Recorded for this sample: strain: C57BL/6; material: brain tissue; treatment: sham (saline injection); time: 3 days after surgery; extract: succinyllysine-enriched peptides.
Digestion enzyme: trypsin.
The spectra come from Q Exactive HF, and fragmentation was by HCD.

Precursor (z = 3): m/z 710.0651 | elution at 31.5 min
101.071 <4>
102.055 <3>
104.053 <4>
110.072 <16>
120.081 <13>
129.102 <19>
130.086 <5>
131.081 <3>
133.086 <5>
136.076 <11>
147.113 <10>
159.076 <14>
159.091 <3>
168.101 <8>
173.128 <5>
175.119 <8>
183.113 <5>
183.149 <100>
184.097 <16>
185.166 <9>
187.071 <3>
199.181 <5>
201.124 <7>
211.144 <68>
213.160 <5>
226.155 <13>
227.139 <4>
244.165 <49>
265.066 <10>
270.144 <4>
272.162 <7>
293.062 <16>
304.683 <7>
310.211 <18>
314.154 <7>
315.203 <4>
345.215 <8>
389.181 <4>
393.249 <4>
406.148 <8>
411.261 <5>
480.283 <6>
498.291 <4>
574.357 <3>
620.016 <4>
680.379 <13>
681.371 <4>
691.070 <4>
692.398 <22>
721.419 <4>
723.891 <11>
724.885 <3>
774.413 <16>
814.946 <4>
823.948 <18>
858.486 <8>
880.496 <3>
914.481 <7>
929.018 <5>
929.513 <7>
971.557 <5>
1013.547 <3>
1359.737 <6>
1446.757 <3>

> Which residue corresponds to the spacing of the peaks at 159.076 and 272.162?
That is a gap of 113.086, so it matches leucine or isoleucine (L/I) (residue mass 113.084).

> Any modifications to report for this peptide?
The answer is no.

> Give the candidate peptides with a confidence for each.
{"TGIPIVTSPYQIHFTKTPK": "almost certain"}

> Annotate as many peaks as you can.
mz,ion
147.113,y1 +K
244.165,y2 +P
345.215,y3 +T
574.357,y5 +TK
721.419,y6 +F
858.486,y7 +H
971.557,y8 +I
1359.737,y11 +PYQ
680.379,y11++
1446.757,y12 +S
723.891,y12++
774.413,y13++ +T
823.948,y14++ +V
880.496,y15++ +I
929.018,y16++ +P
159.076,b2 +TG
272.162,b3 +I
129.102,y1-H2O
130.086,y1-NH3
226.155,y2-H2O
227.139,y2-NH3
814.946,y14-H2O++
131.081,a2
310.211,int. PIV
389.181,int. PYQ
411.261,int. PIVT
498.291,int. PIVTS
101.071,imm. Q
110.072,imm. H
120.081,imm. F
136.076,imm. Y
929.513,y16++ isotope

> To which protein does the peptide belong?
Complement C3 (C3, Q2UVX4, Bos taurus), residues 343 to 361.

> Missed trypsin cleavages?
Cleavage did not occur after K16; the total is 1.

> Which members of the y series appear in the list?
y1, y2, y3, y5, y6, y7, y8, y11, y12, y13, y14, y15 and y16.

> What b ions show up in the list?
b2 and b3.